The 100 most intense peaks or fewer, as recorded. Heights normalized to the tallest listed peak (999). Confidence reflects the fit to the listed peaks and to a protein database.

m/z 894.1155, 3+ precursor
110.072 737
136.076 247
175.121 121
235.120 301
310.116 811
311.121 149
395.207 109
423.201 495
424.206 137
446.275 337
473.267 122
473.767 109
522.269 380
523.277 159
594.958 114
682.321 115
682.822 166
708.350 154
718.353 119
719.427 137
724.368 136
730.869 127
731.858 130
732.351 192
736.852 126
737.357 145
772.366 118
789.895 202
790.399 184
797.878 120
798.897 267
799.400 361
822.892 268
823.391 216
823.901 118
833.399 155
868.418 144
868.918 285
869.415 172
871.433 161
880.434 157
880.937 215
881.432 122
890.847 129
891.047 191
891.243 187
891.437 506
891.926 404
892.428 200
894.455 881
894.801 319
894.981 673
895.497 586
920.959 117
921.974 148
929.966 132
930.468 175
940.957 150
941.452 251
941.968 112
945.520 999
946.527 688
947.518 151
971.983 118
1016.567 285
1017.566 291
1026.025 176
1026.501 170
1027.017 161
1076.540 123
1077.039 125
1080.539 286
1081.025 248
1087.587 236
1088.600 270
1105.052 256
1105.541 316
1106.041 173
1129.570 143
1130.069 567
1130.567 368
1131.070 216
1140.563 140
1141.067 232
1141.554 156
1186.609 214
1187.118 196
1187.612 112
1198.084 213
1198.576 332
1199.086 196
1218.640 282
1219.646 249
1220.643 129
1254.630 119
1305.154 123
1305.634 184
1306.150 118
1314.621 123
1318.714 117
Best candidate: DGHIVWMSHGDKVMAAPEGFVVAAR (0.99)
PTMs: none | Formula: C119H182N34O33S2 | Matched intensity: 35% | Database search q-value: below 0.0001 | Measured neutral mass: 2679.325 Da | Stretches of unproven order: D1-G2, M7-K12, P17-E18, G19-A24
Ions assigned: 110.072 imm(H), 175.121 y1, 310.116 b3, 311.121 b3 M+1, 395.207 a4, 423.201 b4, 424.206 b4 M+1, 473.267 y9²⁺, 473.767 y9²⁺ M+1, 522.269 b5, 523.277 b5 M+1, 682.321 b12²⁺, 682.822 b12²⁺ M+1, 708.350 b6, 719.427 y7, 731.858 b13²⁺, 868.418 b16²⁺, 868.918 b16²⁺ M+1, 869.415 b16²⁺ M+2, 945.520 y9, 946.527 y9 M+1, 1016.567 y10, 1017.566 y10 M+1, 1087.587 y11, 1088.600 y11 M+1, 1129.570 y21²⁺, 1218.640 y12, 1219.646 y12 M+1, 1220.643 y12 M+2, 1254.630 y23²⁺

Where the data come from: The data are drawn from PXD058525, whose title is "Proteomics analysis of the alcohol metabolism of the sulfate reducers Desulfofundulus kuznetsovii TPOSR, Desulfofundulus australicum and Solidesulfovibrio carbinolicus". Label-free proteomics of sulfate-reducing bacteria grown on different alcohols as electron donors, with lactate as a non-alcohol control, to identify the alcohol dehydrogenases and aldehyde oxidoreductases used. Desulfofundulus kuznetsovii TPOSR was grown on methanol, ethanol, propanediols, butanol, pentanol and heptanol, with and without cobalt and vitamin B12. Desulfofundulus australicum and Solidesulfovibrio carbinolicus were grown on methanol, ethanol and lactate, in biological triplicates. Sample details: material: cells; genotype: wild type; treatment: electron donor: ethanol; dose: 20 mM; medium: sulfate basal medium with cobalt and vitamin B12; time: mid-exponential phase. The peptides result from digestion with trypsin. MS instrument: Orbitrap Exploris 480 | fragmentation: HCD.